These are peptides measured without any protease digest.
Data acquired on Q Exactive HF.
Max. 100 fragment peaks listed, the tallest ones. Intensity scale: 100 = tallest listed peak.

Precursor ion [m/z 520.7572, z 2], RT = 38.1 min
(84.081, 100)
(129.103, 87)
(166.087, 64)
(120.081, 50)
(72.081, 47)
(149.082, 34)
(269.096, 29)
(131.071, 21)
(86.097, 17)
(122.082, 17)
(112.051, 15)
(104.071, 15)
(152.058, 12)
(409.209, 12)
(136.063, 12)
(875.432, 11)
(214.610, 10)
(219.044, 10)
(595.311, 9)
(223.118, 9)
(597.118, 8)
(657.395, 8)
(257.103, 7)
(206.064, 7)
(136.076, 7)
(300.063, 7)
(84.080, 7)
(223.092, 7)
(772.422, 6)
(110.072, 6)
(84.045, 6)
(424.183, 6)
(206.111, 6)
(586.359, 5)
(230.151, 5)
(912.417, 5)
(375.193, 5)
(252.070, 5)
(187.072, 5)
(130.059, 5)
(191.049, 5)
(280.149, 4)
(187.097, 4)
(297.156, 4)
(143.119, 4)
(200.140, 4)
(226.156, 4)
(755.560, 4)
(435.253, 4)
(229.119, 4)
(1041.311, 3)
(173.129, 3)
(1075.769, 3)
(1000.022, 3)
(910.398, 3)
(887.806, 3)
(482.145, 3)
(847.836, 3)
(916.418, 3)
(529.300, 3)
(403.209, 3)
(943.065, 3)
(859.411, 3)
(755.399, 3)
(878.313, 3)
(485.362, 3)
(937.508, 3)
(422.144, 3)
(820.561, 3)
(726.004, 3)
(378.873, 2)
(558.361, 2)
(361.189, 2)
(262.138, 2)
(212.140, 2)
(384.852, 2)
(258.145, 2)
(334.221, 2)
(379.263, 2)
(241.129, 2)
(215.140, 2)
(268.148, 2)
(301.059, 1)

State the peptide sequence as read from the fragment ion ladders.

The precursor is at m/z 520.7572, its charge is 2+, and its neutral mass is 1039.500 Da.

Beginning at water plus a proton (19.018), read the y ions from the C-terminus:
y1 166.087: +147.069 = F
y2 269.096: +103.009 = C
y ion 912.417: +643.321 = unidentified residues
From: last y ion; to: whole peptide (MH+); difference: 128.09 = K

From a start of one proton (1.007), the b ions read from the N-terminal end:
b2 230.151: +229.144 = a gap that fits K + T (order open)
b ion 586.359: +356.208 = unidentified residues
b ion 657.395: +71.036 = A
b ion 772.422: +115.027 = D
b ion 875.432: +103.010 = C
What remains between the final b ion and the whole peptide (MH+, less water)? 147.06 = F

Given the precursor mass, the b ion at 230.151 and the y ion at 912.417 break bonds that are 101.05 apart: T

Together the steps give KT<356.208>ADCF, with each open stretch written as its mass.

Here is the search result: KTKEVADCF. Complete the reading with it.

The gap of 356.208 is KEV, calculated 356.206.
Whole peptide: calculated 1039.501 Da, measured 1039.500.

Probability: 0.99
Fragment assignments:
immonium K-NH3	84.081
y1	166.087
immonium F	120.081
immonium V	72.081
y2	269.096
b8	875.432
b6	657.395
b7	772.422
immonium E-H2O	84.045
b5	586.359
b2	230.151
y8	912.417
b7-NH3	755.399
a5	558.361
b2-H2O	212.140